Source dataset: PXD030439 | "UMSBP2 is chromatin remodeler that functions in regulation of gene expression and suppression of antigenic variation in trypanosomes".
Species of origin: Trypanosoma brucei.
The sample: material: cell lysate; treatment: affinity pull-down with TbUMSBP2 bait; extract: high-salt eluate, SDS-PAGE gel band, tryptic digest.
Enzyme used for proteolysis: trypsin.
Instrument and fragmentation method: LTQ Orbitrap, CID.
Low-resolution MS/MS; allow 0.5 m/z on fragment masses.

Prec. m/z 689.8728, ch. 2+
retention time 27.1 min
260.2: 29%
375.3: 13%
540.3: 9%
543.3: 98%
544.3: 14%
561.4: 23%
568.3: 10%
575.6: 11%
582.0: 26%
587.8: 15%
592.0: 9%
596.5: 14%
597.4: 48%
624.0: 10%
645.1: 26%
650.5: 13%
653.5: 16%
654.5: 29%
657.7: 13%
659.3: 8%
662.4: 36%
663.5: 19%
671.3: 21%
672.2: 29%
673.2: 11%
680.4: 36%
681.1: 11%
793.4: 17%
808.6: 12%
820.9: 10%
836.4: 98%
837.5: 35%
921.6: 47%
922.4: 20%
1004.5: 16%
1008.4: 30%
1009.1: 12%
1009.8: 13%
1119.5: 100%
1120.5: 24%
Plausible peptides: {"ADALSGALHPADLK": "very high, 99%"}
Calculated mass: 1377.7252 Da | Mass error: +4.2 ppm | Matched intensity: 63% | Residues the ladder does not order: D2-A3, G6-A7, P10-A11, L13-K14
Identified fragments: 260.2 (y(2)+), 375.3 (y(3)+), 543.3 (y(5)+), 680.4 (y(6)+), 793.4 (y(7)+), 921.6 (y(9)+), 1008.4 (y(10)+), 561.4 (y(11)++), 654.5 (y(13)++), 836.4 (b(9)+), 1004.5 (b(11)+), 1119.5 (b(12)+), 568.3 (b(7)-H2O+), 681.1 (precursor-H2O++), 544.3 (y(5)+ iso1), 837.5 (b(9)+ iso1), 922.4 (y(9)+ iso1), 1120.5 (b(12)+ iso1)